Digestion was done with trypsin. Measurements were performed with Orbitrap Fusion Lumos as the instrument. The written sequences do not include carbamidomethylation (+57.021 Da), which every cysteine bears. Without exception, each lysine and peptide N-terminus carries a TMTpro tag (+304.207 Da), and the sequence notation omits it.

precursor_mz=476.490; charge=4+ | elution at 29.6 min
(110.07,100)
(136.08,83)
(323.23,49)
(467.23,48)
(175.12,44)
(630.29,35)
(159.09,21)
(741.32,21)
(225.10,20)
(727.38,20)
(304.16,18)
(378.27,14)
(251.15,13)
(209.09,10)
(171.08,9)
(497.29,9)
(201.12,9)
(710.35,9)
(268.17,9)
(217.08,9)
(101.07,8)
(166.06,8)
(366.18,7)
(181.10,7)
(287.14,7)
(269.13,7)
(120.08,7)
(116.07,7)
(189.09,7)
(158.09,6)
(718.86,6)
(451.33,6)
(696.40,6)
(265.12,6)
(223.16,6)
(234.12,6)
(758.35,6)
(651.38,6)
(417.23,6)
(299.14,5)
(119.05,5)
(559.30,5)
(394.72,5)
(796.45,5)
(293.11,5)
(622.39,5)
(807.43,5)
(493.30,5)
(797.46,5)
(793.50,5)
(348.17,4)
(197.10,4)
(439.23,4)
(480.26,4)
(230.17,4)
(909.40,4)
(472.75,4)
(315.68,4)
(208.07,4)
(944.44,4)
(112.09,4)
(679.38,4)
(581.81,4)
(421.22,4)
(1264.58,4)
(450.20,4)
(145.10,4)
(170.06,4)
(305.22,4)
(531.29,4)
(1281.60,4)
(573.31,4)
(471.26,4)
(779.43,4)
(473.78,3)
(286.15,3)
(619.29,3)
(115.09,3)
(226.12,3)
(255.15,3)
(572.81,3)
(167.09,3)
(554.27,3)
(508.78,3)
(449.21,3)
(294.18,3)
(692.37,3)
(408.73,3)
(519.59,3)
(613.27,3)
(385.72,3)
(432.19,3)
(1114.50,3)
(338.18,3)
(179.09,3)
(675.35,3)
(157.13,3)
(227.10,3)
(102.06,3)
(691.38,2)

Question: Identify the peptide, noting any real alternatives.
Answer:
- TDLHSTWQYYER (secure)

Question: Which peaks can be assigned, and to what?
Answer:
- imm(H), 110.07
- imm(Y), 136.08
- y3, 467.23
- y1, 175.12
- y4, 630.29
- imm(W), 159.09
- y5-NH3, 741.32
- int HS, 225.10
- y2, 304.16
- a1, 378.27
- int LH, 251.15
- int ST-H2O, 171.08
- b9-NH3++, 710.35
- imm(Q), 101.07
- int DLH, 366.18
- y2-NH3, 287.14
- int ST, 189.09
- y1-NH3, 158.09
- b9++, 718.86
- int YE-CO, 265.12
- int LH-CO, 223.16
- y5, 758.35
- int YE, 293.11
- a2, 493.30
- int HS-CO, 197.10
- int LHST, 439.23
- b6++, 480.26
- y6, 944.44
- imm(R-NH3), 112.09
- y3-NH3, 450.20
- tag ion, 305.22
- b6-H2O++, 471.26
- y2-H2O, 286.15
- y3-H2O, 449.21
- y8-H2O, 1114.50
- int LHS, 338.18
- imm(E), 102.06

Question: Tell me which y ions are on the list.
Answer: y1, y2, y3, y4, y5 and y6.

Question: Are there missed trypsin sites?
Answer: Zero missed sites.

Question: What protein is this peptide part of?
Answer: Potassium voltage-gated channel subfamily KQT member 2 (Kcnq2, Q9Z351), residues 354 to 365.

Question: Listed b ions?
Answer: b6 and b9.